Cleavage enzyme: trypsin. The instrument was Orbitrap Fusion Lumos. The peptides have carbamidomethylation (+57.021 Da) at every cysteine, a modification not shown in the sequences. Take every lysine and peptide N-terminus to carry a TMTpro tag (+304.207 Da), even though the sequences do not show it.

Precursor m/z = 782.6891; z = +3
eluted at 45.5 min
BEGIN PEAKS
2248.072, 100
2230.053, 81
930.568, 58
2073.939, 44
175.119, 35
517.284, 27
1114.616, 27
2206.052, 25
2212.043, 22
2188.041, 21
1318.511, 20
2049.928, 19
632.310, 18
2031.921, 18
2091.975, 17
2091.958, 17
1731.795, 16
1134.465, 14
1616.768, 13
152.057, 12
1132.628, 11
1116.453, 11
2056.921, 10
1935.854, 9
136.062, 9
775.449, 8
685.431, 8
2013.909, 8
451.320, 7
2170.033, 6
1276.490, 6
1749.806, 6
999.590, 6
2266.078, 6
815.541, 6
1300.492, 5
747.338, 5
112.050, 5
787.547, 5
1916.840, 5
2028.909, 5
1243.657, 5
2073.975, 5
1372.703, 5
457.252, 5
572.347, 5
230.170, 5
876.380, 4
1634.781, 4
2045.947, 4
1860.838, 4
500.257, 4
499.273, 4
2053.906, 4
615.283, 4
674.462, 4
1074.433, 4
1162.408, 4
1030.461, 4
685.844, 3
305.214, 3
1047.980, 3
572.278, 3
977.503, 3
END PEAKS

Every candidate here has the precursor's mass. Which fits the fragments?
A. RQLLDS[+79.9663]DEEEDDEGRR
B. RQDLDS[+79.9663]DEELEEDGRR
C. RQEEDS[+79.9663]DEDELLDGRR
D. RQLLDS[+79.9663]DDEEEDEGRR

A

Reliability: 0.99
Peak labels: y1 = 175.119 | whole tag = 305.214 | y4-H2O = 499.273 | y4-NH3 = 500.257 | y4 = 517.284 | b2-NH3 = 572.347 | y5-NH3 = 615.283 | y5 = 632.310 | a3 = 674.462 | b3-NH3 = 685.431 | y6 = 747.338 | a4 = 787.547 | b4 = 815.541 | y7 = 876.380 | b5 = 930.568 | b6-H3PO4 = 999.590 | b7-H3PO4 = 1114.616 | y9-H2O = 1116.453 | y9 = 1134.465 | b8-H3PO4 = 1243.657 | y11-H3PO4 = 1318.511 | b9-H3PO4 = 1372.703 | b11-H3PO4 = 1616.768 | b12-H3PO4 = 1731.795 | b13-H3PO4 = 1860.838 | b15-H3PO4 = 2073.975